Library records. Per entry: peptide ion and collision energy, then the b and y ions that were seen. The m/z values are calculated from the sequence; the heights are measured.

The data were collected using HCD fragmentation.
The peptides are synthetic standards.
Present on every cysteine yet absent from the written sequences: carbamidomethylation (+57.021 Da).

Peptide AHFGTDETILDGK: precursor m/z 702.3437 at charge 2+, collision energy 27
(147.1128, 2) [y1]
(204.1343, 20) [y2]
(209.1033, 100) [b2]
(319.1612, 11) [y3]
(356.1717, 33) [b3]
(413.1932, 2) [b4]
(432.2453, 11) [y4]
(545.3293, 4) [y5]
(629.2678, 2) [b6]
(646.3770, 4) [y6]
(666.8251, 36) [y12^2]
(775.4196, 4) [y7]
(859.3581, 4) [b8]
(890.4465, 4) [y8]
(972.4421, 7) [b9]
(991.4942, 7) [y9]
(1048.5157, 38) [y10]
(1085.5262, 7) [b10]
(1195.5841, 80) [y11]
(1200.5531, 11) [b11]

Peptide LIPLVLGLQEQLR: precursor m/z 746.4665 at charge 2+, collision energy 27
(175.1190, 2) [y1]
(227.1754, 5) [b2]
(288.2030, 2) [y2]
(324.2282, 2) [b3]
(416.2616, 2) [y3]
(437.3122, 2) [b4]
(528.3140, 2) [y9^2]
(536.3807, 7) [b5]
(545.3042, 4) [y4]
(633.3824, 100) [y11^2]
(649.4647, 3) [b6]
(673.3628, 7) [y5]
(689.9245, 1) [y12^2]
(706.4861, 1) [b7]
(786.4468, 6) [y6]
(843.4683, 32) [y7]
(956.5524, 24) [y8]
(1055.6207, 14) [y9]
(1168.7048, 2) [y10]
(1265.7576, 13) [y11]

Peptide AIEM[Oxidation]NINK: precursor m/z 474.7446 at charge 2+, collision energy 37
(147.1128, 24) [y1]
(185.1284, 56) [b2]
(261.1557, 100) [y2]
(314.1711, 7) [b3]
(374.2398, 24) [y3]
(461.2065, 4) [b4]
(488.2827, 37) [y4]
(635.3181, 28) [y5]
(764.3607, 74) [y6]
(877.4448, 2) [y7]

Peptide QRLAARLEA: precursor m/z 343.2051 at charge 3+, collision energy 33
(285.1670, 70) [b2]
(348.7168, 81) [b6^2]
(398.2510, 30) [b3]
(405.2589, 14) [b7^2]
(450.2747, 24) [y8^2]
(469.2881, 19) [b4]
(469.7802, 22) [b8^2]
(488.2827, 46) [y4]
(540.3253, 43) [b5]
(559.3198, 100) [y5]
(630.3569, 57) [y6]
(743.4410, 32) [y7]

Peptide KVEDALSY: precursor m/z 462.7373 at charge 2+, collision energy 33
(182.0812, 100) [y1]
(228.1707, 2) [b2]
(269.1132, 53) [y2]
(357.2133, 7) [b3]
(372.2003, 2) [b7^2]
(472.2402, 11) [b4]
(543.2773, 28) [b5]
(656.3614, 26) [b6]
(743.3934, 10) [b7]

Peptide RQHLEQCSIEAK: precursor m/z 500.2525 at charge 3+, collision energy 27
(147.1128, 25) [y1]
(211.6166, 17) [b3^2]
(218.1499, 75) [y2]
(268.1586, 33) [b4^2]
(332.6799, 92) [b5^2]
(347.1925, 17) [y3]
(396.7092, 50) [b6^2]
(422.2259, 100) [b3]
(476.7245, 25) [b7^2]
(520.2405, 42) [b8^2]
(535.3099, 25) [b4]
(539.2659, 8) [y9^2]
(547.3086, 33) [y5]
(576.7826, 8) [b9^2]
(641.3038, 75) [b10^2]
(664.3525, 25) [b5]
(676.8224, 17) [b11^2]
(707.3392, 42) [y6]
(792.4111, 8) [b6]
(835.3978, 33) [y7]
(964.4404, 25) [y8]

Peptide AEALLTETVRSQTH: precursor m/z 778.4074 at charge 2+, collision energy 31
(156.0768, 65) [y1]
(201.0870, 41) [b2]
(257.1244, 19) [y2]
(272.1241, 100) [b3]
(385.2082, 38) [b4]
(472.2150, 7) [y4]
(498.2922, 7) [b5]
(529.7649, 9) [y9^2]
(586.3069, 20) [y10^2]
(599.3399, 3) [b6]
(628.3162, 13) [y5]
(642.8489, 16) [y11^2]
(678.3675, 16) [y12^2]
(700.8726, 3) [b13^2]
(727.3846, 10) [y6]
(728.3825, 4) [b7]
(828.4323, 27) [y7]
(829.4302, 13) [b8]
(957.4749, 28) [y8]
(1058.5225, 80) [y9]
(1171.6317, 45) [b11]
(1284.6907, 6) [y11]
(1299.6903, 7) [b12]
(1355.7278, 6) [y12]
(1400.7380, 13) [b13]

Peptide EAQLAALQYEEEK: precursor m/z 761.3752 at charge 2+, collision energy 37
(147.1128, 20) [y1]
(201.0870, 31) [b2]
(276.1554, 36) [y2]
(329.1456, 100) [b3]
(405.1980, 40) [y3]
(442.2296, 18) [b4]
(513.2667, 9) [b5]
(534.2406, 51) [y4]
(584.3038, 7) [b6]
(697.3039, 73) [y5]
(825.3625, 24) [y6]
(938.4465, 33) [y7]
(1009.4836, 40) [y8]
(1080.5208, 44) [y9]
(1193.6049, 16) [y10]

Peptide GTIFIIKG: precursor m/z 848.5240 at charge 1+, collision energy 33
(159.0764, 2) [b2]
(204.1343, 30) [y2]
(272.1605, 44) [b3]
(317.2183, 24) [y3]
(419.2289, 100) [b4]
(430.3024, 11) [y4]
(532.3130, 44) [b5]
(577.3708, 10) [y5]
(645.3970, 4) [b6]

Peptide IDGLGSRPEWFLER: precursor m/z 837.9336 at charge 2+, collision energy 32
(175.1190, 26) [y1]
(229.1183, 3) [b2]
(286.1397, 10) [b3]
(304.1616, 2) [y2]
(417.2456, 2) [y3]
(564.3140, 2) [y4]
(699.3784, 5) [b7]
(723.8781, 100) [y12^2]
(750.3933, 9) [y5]
(781.3915, 2) [y13^2]
(925.4738, 5) [b9]
(976.4887, 17) [y7]
(1111.5531, 2) [b10]
(1258.6215, 3) [b11]
(1371.7056, 2) [b12]
(1500.7482, 5) [b13]

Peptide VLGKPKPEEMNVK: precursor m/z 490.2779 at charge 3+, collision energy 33
(147.1128, 18) [y1]
(213.1598, 18) [b2]
(246.1812, 5) [y2]
(360.2242, 5) [y3]
(423.7049, 17) [y7^2]
(487.7524, 6) [y8^2]
(491.2646, 6) [y4]
(536.2788, 51) [y9^2]
(600.3263, 7) [y10^2]
(612.3263, 5) [b11^2]
(620.3073, 11) [y5]
(628.8370, 100) [y11^2]
(685.3790, 61) [y12^2]
(749.3498, 5) [y6]
(846.4026, 76) [y7]
(974.4976, 3) [y8]
(1071.5503, 35) [y9]
(1223.6453, 2) [b11]

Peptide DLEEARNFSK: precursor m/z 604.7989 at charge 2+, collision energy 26
(147.1128, 34) [y1]
(229.1183, 45) [b2]
(234.1448, 35) [y2]
(358.1609, 20) [b3]
(361.7008, 4) [y6^2]
(381.2133, 6) [y3]
(414.6960, 2) [b7^2]
(426.2221, 16) [y7^2]
(487.2035, 7) [b4]
(488.2302, 6) [b8^2]
(490.7434, 55) [y8^2]
(495.2562, 7) [y4]
(531.7462, 6) [b9^2]
(547.2855, 100) [y9^2]
(558.2406, 2) [b5]
(651.3573, 11) [y5]
(714.3417, 6) [b6]
(722.3944, 29) [y6]
(828.3846, 12) [b7]
(851.4370, 33) [y7]
(975.4531, 28) [b8]
(980.4796, 39) [y8]
(1062.4851, 38) [b9]

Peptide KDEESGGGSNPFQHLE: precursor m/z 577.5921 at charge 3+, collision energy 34
(148.0604, 66) [y1]
(244.1292, 9) [b2]
(261.1445, 18) [y2]
(295.1268, 2) [b5^2]
(323.6376, 3) [b6^2]
(352.1483, 9) [b7^2]
(380.6590, 2) [b8^2]
(385.6952, 100) [y6^2]
(398.2034, 42) [y3]
(424.1750, 3) [b9^2]
(442.7167, 4) [y7^2]
(481.1965, 1) [b10^2]
(502.2144, 9) [b4]
(526.2620, 19) [y4]
(589.2464, 7) [b5]
(615.2809, 1) [y12^2]
(646.2679, 9) [b6]
(673.3304, 24) [y5]
(703.2893, 13) [b7]
(760.3108, 21) [b8]
(770.3832, 61) [y6]
(847.3428, 19) [b9]
(884.4261, 2) [y7]
(961.3857, 16) [b10]